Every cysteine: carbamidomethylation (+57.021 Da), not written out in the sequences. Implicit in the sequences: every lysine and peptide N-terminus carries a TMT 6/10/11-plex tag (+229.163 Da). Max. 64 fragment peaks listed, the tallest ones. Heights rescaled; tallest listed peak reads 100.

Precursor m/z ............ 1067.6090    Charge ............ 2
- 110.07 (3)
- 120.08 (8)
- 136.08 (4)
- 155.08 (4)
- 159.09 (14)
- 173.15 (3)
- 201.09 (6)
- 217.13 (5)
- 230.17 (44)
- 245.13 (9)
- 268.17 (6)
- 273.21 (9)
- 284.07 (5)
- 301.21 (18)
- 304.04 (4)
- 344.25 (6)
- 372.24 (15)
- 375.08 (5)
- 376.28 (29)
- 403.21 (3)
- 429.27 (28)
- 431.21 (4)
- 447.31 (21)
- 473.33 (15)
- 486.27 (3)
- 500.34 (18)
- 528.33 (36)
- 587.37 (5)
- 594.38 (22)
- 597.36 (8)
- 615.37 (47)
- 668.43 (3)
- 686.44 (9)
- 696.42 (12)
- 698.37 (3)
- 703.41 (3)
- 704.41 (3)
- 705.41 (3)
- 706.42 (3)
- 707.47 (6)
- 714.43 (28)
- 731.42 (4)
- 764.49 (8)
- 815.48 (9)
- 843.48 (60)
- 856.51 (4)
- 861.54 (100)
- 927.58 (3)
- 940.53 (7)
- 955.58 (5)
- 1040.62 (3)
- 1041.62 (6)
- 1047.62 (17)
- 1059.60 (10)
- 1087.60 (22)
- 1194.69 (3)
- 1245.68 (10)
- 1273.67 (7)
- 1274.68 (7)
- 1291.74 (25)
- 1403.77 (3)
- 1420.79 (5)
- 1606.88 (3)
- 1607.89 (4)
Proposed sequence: AAGVSVEPFWPGLFAK (very high, 99%)
Calculated monoisotopic mass: 2133.2028 Da; Error: +0.3 ppm; Intensity explained: 89%; Backbone bonds with an ion: 15 of 15; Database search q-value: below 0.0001; Protein: Large ribosomal subunit protein P1 (Rplp1, P47955); Location: 34-49; Taxon: Mus musculus; Order not shown by the fragments: none
Peak labels: 376.28 [y1] | 447.31 [y2] | 594.38 [y3] | 707.47 [y4] | 764.49 [y5] | 861.54 [y6] | 1047.62 [y7] | 1194.69 [y8] | 1291.74 [y9] | 1420.79 [y10] | 1606.88 [y12] | 301.21 [b1] | 372.24 [b2] | 429.27 [b3] | 528.33 [b4] | 615.37 [b5] | 714.43 [b6] | 843.48 [b7] | 940.53 [b8] | 1087.60 [b9] | 1273.67 [b10] | 597.36 [b5-H2O] | 696.42 [b6-H2O] | 273.21 [a1] | 344.25 [a2] | 500.34 [a4] | 587.37 [a5] | 686.44 [a6] | 815.48 [a7] | 1059.60 [a9] | 1245.68 [a10] | 155.08 [PG internal] | 217.13 [PF-CO internal] | 245.13 [PF internal] | 268.17 [PGL internal] | 431.21 [PFW internal] | 486.27 [PGLFA internal] | 698.37 [PFWPGL internal] | 120.08 [imm(F)] | 159.09 [imm(W)] | 230.17 [intact tag] | 1274.68 [b10 13C] | 1607.89 [y12 13C]

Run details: The sample was prepared from Mus musculus. Conditions of this sample: strain: C57BL/6N; sex: male and female mixed in TMT set. Protease: trypsin. Acquired on Orbitrap Exploris 240 with HCD.